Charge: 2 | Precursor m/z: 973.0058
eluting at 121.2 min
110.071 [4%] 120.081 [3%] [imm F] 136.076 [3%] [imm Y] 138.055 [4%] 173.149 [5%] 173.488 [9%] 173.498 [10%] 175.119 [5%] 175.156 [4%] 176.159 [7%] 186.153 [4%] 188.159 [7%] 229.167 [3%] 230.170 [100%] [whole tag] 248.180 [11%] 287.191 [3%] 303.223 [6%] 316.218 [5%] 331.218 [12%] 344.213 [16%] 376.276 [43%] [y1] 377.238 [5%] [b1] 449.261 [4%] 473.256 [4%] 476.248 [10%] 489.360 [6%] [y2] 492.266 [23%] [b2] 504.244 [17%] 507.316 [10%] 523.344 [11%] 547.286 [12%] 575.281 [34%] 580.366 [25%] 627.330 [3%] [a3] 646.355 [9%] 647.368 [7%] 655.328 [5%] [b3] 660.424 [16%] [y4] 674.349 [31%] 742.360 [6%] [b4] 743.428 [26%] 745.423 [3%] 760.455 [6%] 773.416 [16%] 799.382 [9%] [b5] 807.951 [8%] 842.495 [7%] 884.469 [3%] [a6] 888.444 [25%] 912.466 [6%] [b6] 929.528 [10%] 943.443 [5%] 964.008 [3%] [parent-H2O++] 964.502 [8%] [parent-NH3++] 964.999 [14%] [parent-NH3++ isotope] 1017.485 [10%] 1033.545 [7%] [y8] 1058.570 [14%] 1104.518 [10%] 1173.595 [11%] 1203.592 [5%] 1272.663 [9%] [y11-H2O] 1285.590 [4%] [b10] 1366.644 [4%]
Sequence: (tmt)-FDYSGIGNSDGNLK(tmt) - almost certain, 99%
Modifications: a TMT 6/10/11-plex tag on the N-terminus and a TMT 6/10/11-plex tag on K14; Intensity explained: 38%; Bond coverage: 9 of 13; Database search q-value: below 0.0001
Probable co-eluting peptide: (tmt)-NC(cam)AVVDESVYGFK(tmt)/2 at m/z 973.51, with 504.244 is b2; 523.344 is y2; 575.281 is b3; 580.366 is y3; 674.349 is b4; 743.428 is y4; 773.416 is b5; 842.495 is y5; 888.444 is b6; 929.528 is y6; 1017.485 is b7; 1058.570 is y7; 1104.518 is b8; 1173.595 is y8; 1203.592 is b9; 1366.644 is b10

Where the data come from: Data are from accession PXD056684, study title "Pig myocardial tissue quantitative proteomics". The sample was prepared from Sus scrofa domesticus. Digestion was done with trypsin. Fragmentation: HCD; instrument: Orbitrap Fusion.